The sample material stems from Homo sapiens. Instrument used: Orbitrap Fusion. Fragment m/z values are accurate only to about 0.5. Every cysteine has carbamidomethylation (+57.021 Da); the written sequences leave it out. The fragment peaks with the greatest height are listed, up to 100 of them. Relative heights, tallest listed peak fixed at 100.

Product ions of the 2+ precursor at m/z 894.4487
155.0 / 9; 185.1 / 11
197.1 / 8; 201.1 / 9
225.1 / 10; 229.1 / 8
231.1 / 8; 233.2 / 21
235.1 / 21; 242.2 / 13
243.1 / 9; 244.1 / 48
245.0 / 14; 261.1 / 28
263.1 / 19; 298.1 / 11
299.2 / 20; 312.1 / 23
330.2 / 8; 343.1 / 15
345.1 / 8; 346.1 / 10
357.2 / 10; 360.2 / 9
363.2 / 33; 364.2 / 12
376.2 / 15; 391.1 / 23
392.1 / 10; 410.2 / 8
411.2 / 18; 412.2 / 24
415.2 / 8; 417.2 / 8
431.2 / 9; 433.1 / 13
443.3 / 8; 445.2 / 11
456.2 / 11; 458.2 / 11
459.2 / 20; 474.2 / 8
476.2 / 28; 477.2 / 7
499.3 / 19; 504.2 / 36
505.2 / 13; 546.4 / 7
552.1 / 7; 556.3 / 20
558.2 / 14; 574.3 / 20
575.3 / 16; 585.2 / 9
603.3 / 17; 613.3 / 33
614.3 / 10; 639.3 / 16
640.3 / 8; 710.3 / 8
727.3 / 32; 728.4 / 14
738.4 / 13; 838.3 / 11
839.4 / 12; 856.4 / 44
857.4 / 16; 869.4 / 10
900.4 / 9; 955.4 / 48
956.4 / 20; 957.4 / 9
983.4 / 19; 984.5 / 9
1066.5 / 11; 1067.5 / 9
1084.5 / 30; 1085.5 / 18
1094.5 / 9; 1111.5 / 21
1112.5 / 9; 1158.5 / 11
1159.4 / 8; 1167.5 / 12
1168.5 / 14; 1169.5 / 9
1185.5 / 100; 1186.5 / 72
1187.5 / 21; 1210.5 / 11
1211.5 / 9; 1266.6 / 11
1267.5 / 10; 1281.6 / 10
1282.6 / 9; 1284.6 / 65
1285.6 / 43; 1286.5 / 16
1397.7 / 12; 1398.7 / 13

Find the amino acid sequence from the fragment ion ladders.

A precursor at m/z 894.4487 with charge 2+ means a neutral mass of 1786.883 Da.

y ladder (C-terminus first), start = water + proton (19.018):
y ion 155.0: +136.0 = an open gap
y ion 242.2: +87.2 = S
y ion 299.2: +57.0 = G
y ion 412.2: +113.0 = L/I
y ion 499.3: +87.1 = S
y ion 556.3: +57.0 = G
y ion 613.3: +57.0 = G
y ion 727.3: +114.0 = N
y ion 856.4: +129.1 = E
y ion 955.4: +99.0 = V
y ion 1084.5: +129.1 = E
y ion 1185.5: +101.0 = T
y ion 1284.6: +99.1 = V
y ion 1397.7: +113.1 = L/I
From: last y ion; to: whole peptide (MH+); difference: 390.2 = an open gap

b series read N-terminus first; origin at a proton (1.007):
b ion 244.1: +243.1 = possibly D + K/Q, or E + N, or G + W, or R + S (order not shown)
b ion 391.1: +147.0 = F
b ion 504.2: +113.1 = L/I
b ion 603.3: +99.1 = V

Result: (243.1 Da)FLVTEVENGGSLGS(136.0 Da), incomplete where a mass is shown. Each L may be isoleucine.

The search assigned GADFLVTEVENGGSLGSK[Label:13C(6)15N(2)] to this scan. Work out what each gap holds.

243.1: GAD, 243.086 by calculation
136.0: K[Label:13C(6)15N(2)], 136.109 by calculation
Total: 1786.883 Da calculated, 1786.883 Da from the precursor.

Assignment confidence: 99%
Fragment matches:
  155.0 y1
  225.1 y2-NH3
  242.2 y2
  244.1 b3
  299.2 y3
  363.2 a4
  391.1 b4
  412.2 y4
  476.2 a5
  499.3 y5
  504.2 b5
  505.2 b5 iso1
  556.3 y6
  585.2 b6-H2O
  603.3 b6
  613.3 y7
  614.3 y7 iso1
  710.3 y8-NH3
  727.3 y8
  728.4 y8 iso1
  856.4 y9
  857.4 y9 iso1
  955.4 y10
  956.4 y10 iso1
  1066.5 y11-H2O
  1067.5 y11-H2O iso1
  1084.5 y11
  1085.5 y11 iso1
  1158.5 b11-NH3
  1159.4 b11-NH3 iso1
  1167.5 y12-H2O
  1168.5 y12-NH3
  1169.5 y12-NH3 iso1
  1185.5 y12
  1186.5 y12 iso1
  1266.6 y13-H2O
  1267.5 y13-H2O iso1
  1284.6 y13
  1285.6 y13 iso1
  1397.7 y14